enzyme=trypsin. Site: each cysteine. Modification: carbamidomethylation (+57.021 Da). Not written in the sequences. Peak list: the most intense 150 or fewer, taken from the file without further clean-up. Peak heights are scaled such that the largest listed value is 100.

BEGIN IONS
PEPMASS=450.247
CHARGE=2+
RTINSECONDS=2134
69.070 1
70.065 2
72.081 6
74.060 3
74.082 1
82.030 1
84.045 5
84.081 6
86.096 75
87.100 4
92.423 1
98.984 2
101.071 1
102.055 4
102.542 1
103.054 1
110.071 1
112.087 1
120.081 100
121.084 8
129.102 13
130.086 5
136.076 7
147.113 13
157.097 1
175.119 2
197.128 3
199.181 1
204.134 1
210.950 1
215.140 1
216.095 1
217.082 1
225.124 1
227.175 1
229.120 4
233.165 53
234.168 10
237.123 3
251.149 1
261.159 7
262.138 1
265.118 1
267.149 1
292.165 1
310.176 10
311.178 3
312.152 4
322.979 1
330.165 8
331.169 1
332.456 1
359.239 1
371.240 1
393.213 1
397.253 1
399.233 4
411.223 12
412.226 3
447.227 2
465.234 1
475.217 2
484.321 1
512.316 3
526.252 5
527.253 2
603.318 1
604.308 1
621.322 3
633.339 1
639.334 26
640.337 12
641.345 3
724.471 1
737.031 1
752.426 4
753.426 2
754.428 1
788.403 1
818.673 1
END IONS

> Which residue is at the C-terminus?
Lysine, written K.

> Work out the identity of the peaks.
Imm-T (74.060) | Imm-K-NH3 (84.081) | Imm-L/I (86.096) | Imm-L/I isotope (87.100) | Imm-F (120.081) | Imm-F isotope (121.084) | y1-H2O (129.102) | y1-NH3 (130.086) | Imm-Y (136.076) | y1 (147.113) | internal IL-CO (199.181) | internal DT (217.082) | internal IL (227.175) | internal LD (229.120) | a2 (233.165) | a2 isotope (234.168) | internal TY-CO (237.123) | b2 (261.159) | internal TY (265.118) | y2-H2O (292.165) | y2 (310.176) | y2 isotope (311.178) | internal LDT (330.165) | internal LDT isotope (331.169) | y3-H2O (393.213) | y3 (411.223) | y3 isotope (412.226) | y4 (526.252) | y4 isotope (527.253) | y5-H2O (621.322) | y5 (639.334) | y5 isotope (640.337) | y5 2nd isotope (641.345) | y6 (752.426) | y6 isotope (753.426) | y6 2nd isotope (754.428)

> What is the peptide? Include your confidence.
1. FILDTYK (99%)

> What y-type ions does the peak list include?
y1, y2, y3, y4, y5 and y6.

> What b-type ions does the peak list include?
b2.